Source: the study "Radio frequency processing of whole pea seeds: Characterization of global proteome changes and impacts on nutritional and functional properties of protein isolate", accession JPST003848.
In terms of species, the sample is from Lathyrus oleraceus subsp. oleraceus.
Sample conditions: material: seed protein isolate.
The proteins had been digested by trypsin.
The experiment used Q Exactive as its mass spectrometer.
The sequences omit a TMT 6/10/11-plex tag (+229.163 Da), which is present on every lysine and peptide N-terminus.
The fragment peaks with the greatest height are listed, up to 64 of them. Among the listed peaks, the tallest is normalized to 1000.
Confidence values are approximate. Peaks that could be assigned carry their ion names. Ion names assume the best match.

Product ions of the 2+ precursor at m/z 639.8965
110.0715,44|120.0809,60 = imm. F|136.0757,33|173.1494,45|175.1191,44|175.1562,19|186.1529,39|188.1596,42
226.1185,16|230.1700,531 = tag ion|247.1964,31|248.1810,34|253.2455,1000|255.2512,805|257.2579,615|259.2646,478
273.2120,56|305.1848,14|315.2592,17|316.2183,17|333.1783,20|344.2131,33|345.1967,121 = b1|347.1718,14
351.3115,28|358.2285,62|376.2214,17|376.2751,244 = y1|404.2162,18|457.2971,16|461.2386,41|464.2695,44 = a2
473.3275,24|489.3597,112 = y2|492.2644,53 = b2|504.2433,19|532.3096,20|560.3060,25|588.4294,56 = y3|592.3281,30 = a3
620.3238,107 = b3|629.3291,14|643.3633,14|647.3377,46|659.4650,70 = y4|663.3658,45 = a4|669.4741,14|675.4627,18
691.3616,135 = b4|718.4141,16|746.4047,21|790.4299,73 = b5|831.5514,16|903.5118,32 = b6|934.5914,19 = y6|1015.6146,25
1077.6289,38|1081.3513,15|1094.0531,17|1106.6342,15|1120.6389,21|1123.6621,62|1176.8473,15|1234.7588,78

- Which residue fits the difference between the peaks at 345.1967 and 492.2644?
  With a residue mass of 147.0684, phenylalanine (F) matches the gap of 147.0677.

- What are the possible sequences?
  1. DFQAVLK, probability 99%

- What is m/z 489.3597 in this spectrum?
  The signal at m/z 489.3597 corresponds to y2, namely the last 2 residues (LK), charge 1+.

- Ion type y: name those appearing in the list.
  y1, y2, y3, y4 and y6.

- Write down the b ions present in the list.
  b1, b2, b3, b4, b5 and b6.

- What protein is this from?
  Syntaxin-22 (KIW84_043586, A0A9D5ARZ2, Pisum sativum), residues 105 to 111.